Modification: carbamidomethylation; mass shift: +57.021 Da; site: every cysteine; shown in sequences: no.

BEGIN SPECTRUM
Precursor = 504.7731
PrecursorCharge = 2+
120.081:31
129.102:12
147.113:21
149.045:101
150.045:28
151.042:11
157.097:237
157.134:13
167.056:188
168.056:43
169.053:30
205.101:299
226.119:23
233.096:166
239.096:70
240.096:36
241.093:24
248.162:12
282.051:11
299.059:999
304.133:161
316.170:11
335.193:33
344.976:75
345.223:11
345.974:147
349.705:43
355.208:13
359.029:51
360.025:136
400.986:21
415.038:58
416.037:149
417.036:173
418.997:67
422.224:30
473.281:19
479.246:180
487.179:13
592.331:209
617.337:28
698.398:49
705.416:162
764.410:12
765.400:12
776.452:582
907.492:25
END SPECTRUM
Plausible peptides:
1. TMALIGSSTK	99%
Molecular formula: C42H77N11O15S | Calculated mass: 1007.5321 Da | Matched intensity: 39% | Cleavages seen: 9 of 9 | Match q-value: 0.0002 | Protein match: Multifunctional fusion protein (LOC113493698, A0A7E5VGP8) | Location: 468-477 | Organism: Trichoplusia ni
Assignments:
147.113 y1
248.162 y2
335.193 y3
422.224 y4
479.246 y5
592.331 y6
705.416 y7
776.452 y8
907.492 y9
233.096 b2
304.133 b3
129.102 y1-H2O
205.101 a2
316.170 MAL internal

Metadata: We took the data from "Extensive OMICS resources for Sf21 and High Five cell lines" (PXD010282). The study covers Spodoptera frugiperda and Trichoplusia ni. Conditions of this sample: strain: High Five; material: cells; extract: tryptic peptides, high pH reversed-phase prefractionated; method: MaxQuant Andromeda peak list, HCD FTMS. The peptides result from digestion with trypsin. The peak lists were processed by MaxQuant, which moves fragments of known charge to their 1+ m/z.